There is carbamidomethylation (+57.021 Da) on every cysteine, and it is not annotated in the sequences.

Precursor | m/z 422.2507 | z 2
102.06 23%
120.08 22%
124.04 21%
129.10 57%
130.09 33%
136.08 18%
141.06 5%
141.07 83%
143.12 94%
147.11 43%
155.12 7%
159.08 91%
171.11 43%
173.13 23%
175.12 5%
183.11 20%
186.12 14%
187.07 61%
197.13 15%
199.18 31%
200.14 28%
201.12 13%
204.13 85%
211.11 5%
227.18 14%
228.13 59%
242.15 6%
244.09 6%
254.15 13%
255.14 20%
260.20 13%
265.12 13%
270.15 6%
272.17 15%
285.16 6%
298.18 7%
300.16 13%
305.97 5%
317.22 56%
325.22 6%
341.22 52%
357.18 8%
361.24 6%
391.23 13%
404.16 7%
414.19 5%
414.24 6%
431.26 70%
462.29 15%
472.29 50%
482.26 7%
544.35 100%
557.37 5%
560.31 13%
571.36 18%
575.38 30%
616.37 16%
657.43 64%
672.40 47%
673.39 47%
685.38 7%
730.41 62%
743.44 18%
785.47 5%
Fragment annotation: 147.11 -> y1+ | 204.13 -> y2+ | 317.22 -> y3+ | 431.26 -> y4+ | 560.31 -> y5+ | 673.39 -> y6+ | 730.41 -> y7+ | 171.11 -> b2+ | 129.10 -> y1-H2O+ | 130.09 -> y1-NH3+ | 186.12 -> y2-H2O+ | 143.12 -> a2+ | 285.16 -> int. NIG | 300.16 -> int. GLE | 357.18 -> int. LEN | 102.06 -> Imm-E
Hits: {"LGLENIGK": "confident, 99%"}
PTMs: none | Calculated mass: 842.4862 Da | Explained intensity: 38% | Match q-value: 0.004 | From protein: Dihydrofolate synthase/folylpolyglutamate synthase (folC, Q17ZZ4) | Organism: Clostridioides difficile | Observed mass: 842.487 Da | Order not shown by the fragments: none

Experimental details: Origin (species): Clostridioides difficile 630. Conditions of this sample: strain: 630; material: spores; extract: total spore proteins, urea 8 M. The proteins were cleaved with trypsin. Fragmentation by HCD; spectra measured on Q Exactive HF.